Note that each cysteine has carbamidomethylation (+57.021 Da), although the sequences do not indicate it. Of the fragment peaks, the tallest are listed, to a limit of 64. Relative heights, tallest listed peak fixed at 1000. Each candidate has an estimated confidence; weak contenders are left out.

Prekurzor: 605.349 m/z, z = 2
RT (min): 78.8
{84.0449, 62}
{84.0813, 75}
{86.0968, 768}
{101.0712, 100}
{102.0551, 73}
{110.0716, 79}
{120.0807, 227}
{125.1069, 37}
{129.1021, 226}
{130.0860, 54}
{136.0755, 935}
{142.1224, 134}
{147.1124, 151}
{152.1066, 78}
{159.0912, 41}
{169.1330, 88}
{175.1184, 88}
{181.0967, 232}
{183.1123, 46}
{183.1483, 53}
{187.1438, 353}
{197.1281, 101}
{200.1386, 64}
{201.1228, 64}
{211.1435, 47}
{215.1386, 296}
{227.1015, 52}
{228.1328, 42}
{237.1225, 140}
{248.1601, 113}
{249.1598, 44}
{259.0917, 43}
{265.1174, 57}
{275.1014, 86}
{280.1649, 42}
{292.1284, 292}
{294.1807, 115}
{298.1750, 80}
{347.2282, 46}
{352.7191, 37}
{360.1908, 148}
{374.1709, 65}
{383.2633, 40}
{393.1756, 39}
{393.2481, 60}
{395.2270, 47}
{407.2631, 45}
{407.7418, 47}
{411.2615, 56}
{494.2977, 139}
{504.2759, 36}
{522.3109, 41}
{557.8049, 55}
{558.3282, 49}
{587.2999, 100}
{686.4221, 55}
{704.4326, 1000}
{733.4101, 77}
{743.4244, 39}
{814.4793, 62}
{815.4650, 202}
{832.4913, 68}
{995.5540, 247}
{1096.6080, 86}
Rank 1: LTYQPLSLFK [almost certain, 99%]
Chemical formula: C59H92N12O15; Theoretical neutral mass: 1208.6805 Da; Explained intensity: 78%; Bonds covered: 8 of 9; Protein match: Cleft lip and palate associated transmembrane protein (100117943, A0A7M7G3N2); Position in protein: 301-310; Order taken from the database: P5-L6
Peak assignments: immonium Q-NH3 at 84.0449, immonium K-NH3 at 84.0813, immonium L/I at 86.0968, immonium Q at 101.0712, immonium F at 120.0807, y1-H2O+ at 129.1021, y1-NH3+ at 130.0860, immonium Y at 136.0755, y1+ at 147.1124, int. LS-H2O at 183.1123, int. PL-CO at 183.1483, a2+ at 187.1438, b2-H2O+ at 197.1281, int. LS at 201.1228, int. PL at 211.1435, b2+ at 215.1386, int. TY-CO at 237.1225, int. TY at 265.1174, int. PLS-H2O at 280.1649, int. YQ at 292.1284, y2+ at 294.1807, int. PLS at 298.1750, y6++ at 352.7191, b3-H2O+ at 360.1908, int. TYQ at 393.1756, y3+ at 407.2631, y7-H2O++ at 407.7418, int. PLSL at 411.2615, y4+ at 494.2977, int. PLSLF at 558.3282, y6-H2O+ at 686.4221, y6+ at 704.4326, y7-H2O+ at 814.4793, y7-NH3+ at 815.4650, y7+ at 832.4913, y8+ at 995.5540, y9+ at 1096.6080

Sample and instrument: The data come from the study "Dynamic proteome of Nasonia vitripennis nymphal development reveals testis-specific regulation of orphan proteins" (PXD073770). Sample organism: Nasonia vitripennis. Digest: trypsin. The instrument in this experiment was Q Exactive HF.